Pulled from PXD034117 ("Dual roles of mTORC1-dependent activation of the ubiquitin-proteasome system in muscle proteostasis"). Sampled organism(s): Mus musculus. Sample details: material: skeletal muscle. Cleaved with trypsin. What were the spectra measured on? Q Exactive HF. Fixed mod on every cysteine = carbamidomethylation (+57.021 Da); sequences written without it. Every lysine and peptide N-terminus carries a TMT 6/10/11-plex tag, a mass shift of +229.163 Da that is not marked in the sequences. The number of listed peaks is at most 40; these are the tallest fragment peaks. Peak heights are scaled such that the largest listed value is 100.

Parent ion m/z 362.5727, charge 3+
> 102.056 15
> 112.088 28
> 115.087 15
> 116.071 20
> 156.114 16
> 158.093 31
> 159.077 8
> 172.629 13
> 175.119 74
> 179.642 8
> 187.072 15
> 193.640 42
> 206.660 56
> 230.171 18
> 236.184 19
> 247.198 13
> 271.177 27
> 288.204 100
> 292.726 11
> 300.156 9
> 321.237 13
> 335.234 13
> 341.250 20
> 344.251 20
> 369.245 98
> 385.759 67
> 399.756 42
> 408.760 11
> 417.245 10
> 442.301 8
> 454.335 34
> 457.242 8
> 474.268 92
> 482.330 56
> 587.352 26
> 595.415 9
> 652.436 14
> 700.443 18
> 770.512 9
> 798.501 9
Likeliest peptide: RLIGELR
Estimated probability: 0.99
Modifications: only the fixed ones; Formula: C45[13C]4H89N14[15N]O12; Monoisotopic mass: 1084.6920 Da; Intensity explained: 60%; Cleavages seen: 6 of 6; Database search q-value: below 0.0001; Taxon: Mus musculus; Precursor neutral mass: 1084.696 Da; Stretches of unproven order: none
Peak labels:
| m/z | ion |
|---|---|
| 175.12 | y1 |
| 288.20 | y2 |
| 417.25 | y3 |
| 474.27 | y4 |
| 587.35 | y5 |
| 700.44 | y6 |
| 193.64 | b1++ |
| 335.23 | b4++ |
| 798.50 | b5 |
| 399.76 | b5++ |
| 158.09 | y1-NH3 |
| 271.18 | y2-NH3 |
| 457.24 | y4-NH3 |
| 482.33 | b2-NH3 |
| 595.42 | b3-NH3 |
| 652.44 | b4-NH3 |
| 770.51 | a5 |
| 159.08 | GE-CO internal |
| 187.07 | GE internal |
| 300.16 | IGE internal |
| 102.06 | E immonium |
| 112.09 | R-NH3 immonium |
| 230.17 | whole tag |